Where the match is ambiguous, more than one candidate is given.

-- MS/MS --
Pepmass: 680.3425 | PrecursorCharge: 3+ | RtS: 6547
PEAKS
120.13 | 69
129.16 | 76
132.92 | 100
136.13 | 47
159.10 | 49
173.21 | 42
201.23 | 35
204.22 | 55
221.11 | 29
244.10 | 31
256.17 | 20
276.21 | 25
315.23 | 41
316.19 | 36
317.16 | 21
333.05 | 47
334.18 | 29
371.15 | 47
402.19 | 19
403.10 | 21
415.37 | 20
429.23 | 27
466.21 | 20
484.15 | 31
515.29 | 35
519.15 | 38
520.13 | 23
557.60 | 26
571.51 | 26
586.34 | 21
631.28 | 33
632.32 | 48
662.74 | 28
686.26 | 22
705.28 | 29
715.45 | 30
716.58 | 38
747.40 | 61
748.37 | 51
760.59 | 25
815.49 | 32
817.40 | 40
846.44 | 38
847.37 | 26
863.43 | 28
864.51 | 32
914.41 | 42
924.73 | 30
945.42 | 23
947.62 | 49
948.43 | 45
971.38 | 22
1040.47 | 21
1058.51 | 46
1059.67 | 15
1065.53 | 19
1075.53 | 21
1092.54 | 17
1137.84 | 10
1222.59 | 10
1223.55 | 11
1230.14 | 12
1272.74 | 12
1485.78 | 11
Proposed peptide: YGIPASDLFQTVDLWEGK (confidence 99%)
Mods: none
Chemical formula: C95H139N21O29
Share of listed intensity explained: 37%
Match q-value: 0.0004
Neutral mass: 2038.006 Da
Residues whose order the peaks leave open: Y1-G2, I3-L8, G17-K18
Matched peaks:
120.13 → immonium F
129.16 → y1-H2O
136.13 → immonium Y
159.10 → immonium W
204.22 → y2
221.11 → b2
333.05 → y3
519.15 → y4
632.32 → y5
686.26 → b7-H2O
747.40 → y6
760.59 → y13-H2O²⁺ or b14²⁺
817.40 → b8
846.44 → y7
847.37 → y7 isotope
947.62 → y8
1075.53 → y9
1092.54 → b10
1222.59 → y10

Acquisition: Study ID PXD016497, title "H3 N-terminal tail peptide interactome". Species of origin: Xenopus laevis. Recorded for this sample: material: egg extract; extract: biotinylated H3.3 N-terminal tail peptide pull-down, streptavidin beads. Digestion protease: trypsin. The peptide ions were fragmented by HCD; the mass spectrometer was Orbitrap Fusion. Low-resolution MS/MS; allow 0.5 m/z on fragment masses.